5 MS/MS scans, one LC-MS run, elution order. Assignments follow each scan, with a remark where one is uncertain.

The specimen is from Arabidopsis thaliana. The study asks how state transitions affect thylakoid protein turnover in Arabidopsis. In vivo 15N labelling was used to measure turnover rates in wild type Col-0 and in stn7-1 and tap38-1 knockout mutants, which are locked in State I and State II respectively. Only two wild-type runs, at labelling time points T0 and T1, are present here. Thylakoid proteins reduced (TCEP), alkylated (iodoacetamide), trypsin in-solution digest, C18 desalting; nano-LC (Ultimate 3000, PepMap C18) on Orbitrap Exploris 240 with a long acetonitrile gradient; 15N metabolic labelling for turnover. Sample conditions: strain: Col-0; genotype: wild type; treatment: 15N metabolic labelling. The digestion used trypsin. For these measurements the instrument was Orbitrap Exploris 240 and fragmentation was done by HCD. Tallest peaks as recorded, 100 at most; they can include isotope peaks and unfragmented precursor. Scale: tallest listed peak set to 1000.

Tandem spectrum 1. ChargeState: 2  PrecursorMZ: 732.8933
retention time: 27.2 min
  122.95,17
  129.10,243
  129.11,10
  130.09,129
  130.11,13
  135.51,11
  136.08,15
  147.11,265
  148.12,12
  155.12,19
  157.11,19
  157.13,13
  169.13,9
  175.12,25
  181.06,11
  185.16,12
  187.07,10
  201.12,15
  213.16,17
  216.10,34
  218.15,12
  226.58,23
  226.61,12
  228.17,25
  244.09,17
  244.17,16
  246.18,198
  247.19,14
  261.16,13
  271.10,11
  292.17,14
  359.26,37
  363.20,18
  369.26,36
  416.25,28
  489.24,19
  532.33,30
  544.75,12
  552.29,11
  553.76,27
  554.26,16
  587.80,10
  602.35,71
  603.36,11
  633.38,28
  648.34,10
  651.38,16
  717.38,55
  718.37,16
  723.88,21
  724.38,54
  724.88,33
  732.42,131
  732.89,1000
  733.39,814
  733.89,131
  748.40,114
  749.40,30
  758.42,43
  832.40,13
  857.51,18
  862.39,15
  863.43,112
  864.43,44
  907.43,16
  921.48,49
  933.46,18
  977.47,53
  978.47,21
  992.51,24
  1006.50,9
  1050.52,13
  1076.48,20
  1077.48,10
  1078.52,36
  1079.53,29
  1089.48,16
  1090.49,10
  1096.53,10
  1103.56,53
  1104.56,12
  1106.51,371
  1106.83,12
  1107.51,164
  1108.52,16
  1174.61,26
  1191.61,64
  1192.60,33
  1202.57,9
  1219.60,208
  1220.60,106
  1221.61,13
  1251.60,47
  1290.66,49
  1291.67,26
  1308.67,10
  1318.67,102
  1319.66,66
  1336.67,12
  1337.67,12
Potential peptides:
#1 RLVYTN[+0.9840]DGGEIVK, probability 0.99
Annotated peaks:
mz,ion
129.10,y1-H2O
129.11,a1
130.09,y1-NH3
130.11,y1-H2O M+1
136.08,imm Y
147.11,y1
148.12,y1 M+1
185.16,internal LV-CO
187.07,internal GE
213.16,internal LV
228.17,y2-H2O
244.09,internal GGE
246.18,y2
247.19,y2 M+1
359.26,y3
369.26,b3
489.24,b9²⁺
532.33,b4
544.75,b10-H2O²⁺
553.76,b10²⁺
602.35,y6
603.36,y6 M+1
633.38,b5
717.38,y7
723.88,precursor-H2O²⁺
724.38,precursor-NH3²⁺
724.88,precursor-NH3²⁺ M+1
732.89,precursor²⁺
733.39,precursor²⁺ M+1
733.89,precursor²⁺ M+2
748.40,b6
749.40,b6 M+1
832.40,y8
863.43,b7
864.43,b7 M+1
933.46,y9
977.47,b9
978.47,b9 M+1
1078.52,y10-H2O
1089.48,b10-NH3
1090.49,b10-NH3 M+1
1096.53,y10
1106.51,b10
1107.51,b10 M+1
1108.52,b10 M+2
1191.61,a11
1192.60,a11 M+1
1202.57,b11-NH3
1219.60,b11
1220.60,b11 M+1
1221.61,b11 M+2
1290.66,y12-H2O
1291.67,y12-H2O M+1
1308.67,y12
1318.67,b12

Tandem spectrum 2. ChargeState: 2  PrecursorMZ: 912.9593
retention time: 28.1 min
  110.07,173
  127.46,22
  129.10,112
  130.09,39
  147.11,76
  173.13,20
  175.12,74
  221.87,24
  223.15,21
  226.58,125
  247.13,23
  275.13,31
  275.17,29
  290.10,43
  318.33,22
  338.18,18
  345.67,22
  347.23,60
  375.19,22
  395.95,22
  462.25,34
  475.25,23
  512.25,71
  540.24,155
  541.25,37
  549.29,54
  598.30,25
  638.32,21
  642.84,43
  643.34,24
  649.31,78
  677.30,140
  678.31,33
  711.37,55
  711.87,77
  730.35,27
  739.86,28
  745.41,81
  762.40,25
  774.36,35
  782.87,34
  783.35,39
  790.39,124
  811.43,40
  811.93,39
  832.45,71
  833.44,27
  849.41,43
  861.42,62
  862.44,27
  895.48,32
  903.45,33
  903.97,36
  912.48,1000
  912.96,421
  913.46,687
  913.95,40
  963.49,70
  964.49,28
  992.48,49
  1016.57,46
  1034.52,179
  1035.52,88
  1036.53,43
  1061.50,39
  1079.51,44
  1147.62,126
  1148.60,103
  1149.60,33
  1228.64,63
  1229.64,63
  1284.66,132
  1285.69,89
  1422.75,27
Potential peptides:
#1 SDSIHHIAMSPVSDSLK with an M+1 precursor, probability 0.99
Annotated peaks:
mz,ion
110.07,imm H
129.10,y1-H2O
130.09,y1-NH3
147.11,y1
247.13,internal HH-CO
275.13,internal HH
290.10,b3
338.18,internal SIH
347.23,y3
462.25,y4
475.25,internal SIHH
512.25,a5
540.24,b5
541.25,b5 M+1
549.29,y5
638.32,b12²⁺
642.84,y12²⁺
643.34,y12²⁺ M+1
649.31,a6
677.30,b6
678.31,b6 M+1
711.37,y13²⁺
711.87,y13²⁺ M+1
730.35,b14-H2O²⁺
745.41,y7
782.87,b15²⁺
790.39,b7
811.43,y15²⁺
811.93,y15²⁺ M+1
832.45,y8
861.42,b8
903.45,precursor-H2O²⁺
963.49,y9
964.49,y9 M+1
992.48,b9
1034.52,y10
1035.52,y10 M+1
1036.53,y10 M+2
1061.50,b10-H2O
1079.51,b10
1147.62,y11
1284.66,y12

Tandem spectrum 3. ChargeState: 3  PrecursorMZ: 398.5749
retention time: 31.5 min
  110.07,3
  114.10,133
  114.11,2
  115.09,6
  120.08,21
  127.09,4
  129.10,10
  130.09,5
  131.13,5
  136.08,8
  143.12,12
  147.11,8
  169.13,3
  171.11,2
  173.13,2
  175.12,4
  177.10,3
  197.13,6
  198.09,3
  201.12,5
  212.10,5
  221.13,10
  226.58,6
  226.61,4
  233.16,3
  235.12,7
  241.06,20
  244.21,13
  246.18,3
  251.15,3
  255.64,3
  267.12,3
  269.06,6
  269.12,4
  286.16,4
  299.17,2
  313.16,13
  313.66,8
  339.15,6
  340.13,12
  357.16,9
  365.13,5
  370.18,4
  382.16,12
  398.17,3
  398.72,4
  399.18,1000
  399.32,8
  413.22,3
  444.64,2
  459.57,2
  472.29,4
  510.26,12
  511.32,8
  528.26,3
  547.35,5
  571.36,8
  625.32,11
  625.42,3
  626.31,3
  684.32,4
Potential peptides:
#1 KPVFVIPHEK, probability 0.50
Annotated peaks:
mz,ion
110.07,imm H
120.08,imm F
129.10,y1-H2O
130.09,y1-NH3
147.11,y1
255.64,y4²⁺
413.22,y3
472.29,b4
510.26,y4
571.36,b5

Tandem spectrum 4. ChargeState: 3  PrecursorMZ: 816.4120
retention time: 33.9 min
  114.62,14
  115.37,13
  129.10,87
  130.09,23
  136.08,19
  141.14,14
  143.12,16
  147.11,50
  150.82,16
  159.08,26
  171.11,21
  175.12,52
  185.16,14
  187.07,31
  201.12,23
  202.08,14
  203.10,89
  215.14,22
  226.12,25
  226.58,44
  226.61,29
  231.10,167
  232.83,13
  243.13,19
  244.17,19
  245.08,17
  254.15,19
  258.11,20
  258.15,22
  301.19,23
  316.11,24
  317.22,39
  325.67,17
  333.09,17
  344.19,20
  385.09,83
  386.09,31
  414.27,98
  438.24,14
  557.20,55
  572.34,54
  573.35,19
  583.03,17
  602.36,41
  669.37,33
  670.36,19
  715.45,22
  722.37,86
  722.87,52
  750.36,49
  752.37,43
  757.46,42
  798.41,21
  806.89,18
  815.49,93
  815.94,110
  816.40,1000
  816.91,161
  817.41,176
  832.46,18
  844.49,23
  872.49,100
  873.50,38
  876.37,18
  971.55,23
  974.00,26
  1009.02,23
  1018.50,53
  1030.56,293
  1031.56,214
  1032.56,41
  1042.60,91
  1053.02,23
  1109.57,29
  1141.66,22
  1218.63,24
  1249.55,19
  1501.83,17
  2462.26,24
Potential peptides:
#1 TELSAVDETSDGTVAVN[+0.9840]GKPSIQK, probability 0.90
Annotated peaks:
mz,ion
129.10,y1-H2O
130.09,y1-NH3
147.11,y1
203.10,a2
231.10,b2
258.15,y2-NH3
344.19,b3
572.34,y5
757.46,y7
872.49,y8
873.50,y8 M+1
971.55,y9
1009.02,y20²⁺
1042.60,y10
1141.66,y11

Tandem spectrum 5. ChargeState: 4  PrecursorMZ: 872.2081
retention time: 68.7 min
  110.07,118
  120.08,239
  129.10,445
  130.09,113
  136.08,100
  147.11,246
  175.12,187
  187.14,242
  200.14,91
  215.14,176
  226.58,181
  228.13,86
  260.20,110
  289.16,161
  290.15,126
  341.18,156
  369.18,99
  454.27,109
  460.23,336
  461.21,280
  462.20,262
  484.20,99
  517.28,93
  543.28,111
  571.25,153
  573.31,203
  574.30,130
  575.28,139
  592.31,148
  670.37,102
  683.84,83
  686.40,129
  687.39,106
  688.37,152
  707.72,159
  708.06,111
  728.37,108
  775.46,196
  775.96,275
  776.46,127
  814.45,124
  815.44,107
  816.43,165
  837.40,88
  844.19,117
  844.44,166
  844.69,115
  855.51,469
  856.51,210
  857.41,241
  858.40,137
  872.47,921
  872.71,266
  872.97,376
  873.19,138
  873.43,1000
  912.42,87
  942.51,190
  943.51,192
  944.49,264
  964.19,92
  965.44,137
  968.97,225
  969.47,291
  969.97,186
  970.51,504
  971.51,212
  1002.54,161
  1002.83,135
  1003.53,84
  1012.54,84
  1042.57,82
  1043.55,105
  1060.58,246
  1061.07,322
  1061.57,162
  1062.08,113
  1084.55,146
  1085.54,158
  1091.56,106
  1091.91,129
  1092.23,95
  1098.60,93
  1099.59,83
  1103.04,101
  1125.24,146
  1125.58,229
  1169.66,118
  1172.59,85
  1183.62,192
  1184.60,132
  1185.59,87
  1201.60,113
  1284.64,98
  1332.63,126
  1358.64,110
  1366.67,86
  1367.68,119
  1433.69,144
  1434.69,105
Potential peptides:
#1 ITN[-17.0265]GLDFEDKLHPGGPFDPLGLAKDPEQGALLK, probability 0.35
Annotated peaks:
mz,ion
110.07,imm H
120.08,imm F
129.10,y1-H2O
130.09,y1-NH3
147.11,y1
187.14,y3²⁺
215.14,b2
260.20,y2
341.18,a4
369.18,b4
571.25,internal PGGPFD
683.84,b12²⁺
775.46,y15²⁺
775.96,y15²⁺ M+1
776.46,y15²⁺ M+2
855.51,y8
856.51,y8 M+1
968.97,b18²⁺
969.47,b18²⁺ M+1
969.97,b18²⁺ M+2
1060.58,y21²⁺
1169.66,y11
1366.67,b12
1367.68,b12 M+1